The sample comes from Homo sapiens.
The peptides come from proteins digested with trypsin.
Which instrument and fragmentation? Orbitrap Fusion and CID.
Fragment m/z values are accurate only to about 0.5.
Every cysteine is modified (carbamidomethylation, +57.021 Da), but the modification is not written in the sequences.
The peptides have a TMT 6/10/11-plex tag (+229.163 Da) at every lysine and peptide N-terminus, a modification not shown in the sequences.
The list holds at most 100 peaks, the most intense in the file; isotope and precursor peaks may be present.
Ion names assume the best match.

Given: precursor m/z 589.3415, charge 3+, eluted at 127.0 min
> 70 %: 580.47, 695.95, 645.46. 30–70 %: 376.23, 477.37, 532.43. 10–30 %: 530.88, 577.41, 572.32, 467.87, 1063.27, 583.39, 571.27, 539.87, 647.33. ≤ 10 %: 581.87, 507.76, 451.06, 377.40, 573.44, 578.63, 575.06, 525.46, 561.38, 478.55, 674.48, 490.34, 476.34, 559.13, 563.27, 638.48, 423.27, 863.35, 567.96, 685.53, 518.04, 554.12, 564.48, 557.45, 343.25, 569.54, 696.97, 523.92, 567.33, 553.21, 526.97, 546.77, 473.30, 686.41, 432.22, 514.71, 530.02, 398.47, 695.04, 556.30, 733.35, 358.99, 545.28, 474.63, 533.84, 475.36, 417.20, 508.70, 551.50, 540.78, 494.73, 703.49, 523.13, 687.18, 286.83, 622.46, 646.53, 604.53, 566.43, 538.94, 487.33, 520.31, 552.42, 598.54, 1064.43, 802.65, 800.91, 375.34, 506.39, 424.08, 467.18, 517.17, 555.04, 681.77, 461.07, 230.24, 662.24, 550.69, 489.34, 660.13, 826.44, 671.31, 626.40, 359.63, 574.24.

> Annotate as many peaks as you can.
376.23 y1+, 467.87 b7++, 477.37 y2+, 478.55 y2+ iso1, 507.76 y7-H2O++, 520.31 a3+, 532.43 b8++, 572.32 y3-H2O+, 583.39 parent-H2O+++, 645.46 b10++, 647.33 b4+, 703.49 y4+, 863.35 b6+, 1063.27 b8+, 1064.43 b8+ iso1

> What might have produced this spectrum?
#1 FNGVSEAELLTK, 0.99

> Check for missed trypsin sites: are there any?
The peptide contains none.

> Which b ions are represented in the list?
b4, b6, b7, b8 and b10.

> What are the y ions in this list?
y1, y2 and y4.